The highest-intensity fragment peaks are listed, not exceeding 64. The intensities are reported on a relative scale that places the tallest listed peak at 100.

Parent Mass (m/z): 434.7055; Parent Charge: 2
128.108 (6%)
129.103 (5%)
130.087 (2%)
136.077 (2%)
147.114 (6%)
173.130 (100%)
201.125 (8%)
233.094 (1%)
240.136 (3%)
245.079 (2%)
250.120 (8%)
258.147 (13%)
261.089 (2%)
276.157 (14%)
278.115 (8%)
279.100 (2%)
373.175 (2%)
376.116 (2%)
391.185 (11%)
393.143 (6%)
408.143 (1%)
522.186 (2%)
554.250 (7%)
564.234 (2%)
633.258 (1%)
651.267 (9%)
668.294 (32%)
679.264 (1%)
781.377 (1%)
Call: SINYDEK - 0.99
PTMs: none
Precursor mass error: -1.1 ppm
Explained intensity: 93%
Bonds covered: 6 of 6
Precursor neutral mass: 867.396 Da
Marked peaks: a2 = 173.130, y5 = 668.294, y2 = 276.157, y2-H2O = 258.147, y3 = 391.185, y5-NH3 = 651.267, b2 = 201.125, int(NY) = 278.115, int(NY-CO) = 250.120, y4 = 554.250, y1 = 147.114, int(NYD) = 393.143, y1-H2O = 129.103, y1-NH3 = 130.087, imm(Y) = 136.077, int(YD) = 279.100, int(NYDE) = 522.186, int(DE) = 245.079, y3-H2O = 373.175, y6 = 781.377, int(YDE) = 408.143

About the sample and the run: Digested with trypsin. Fragment spectra were generated by HCD and measured on Orbitrap Exploris 480.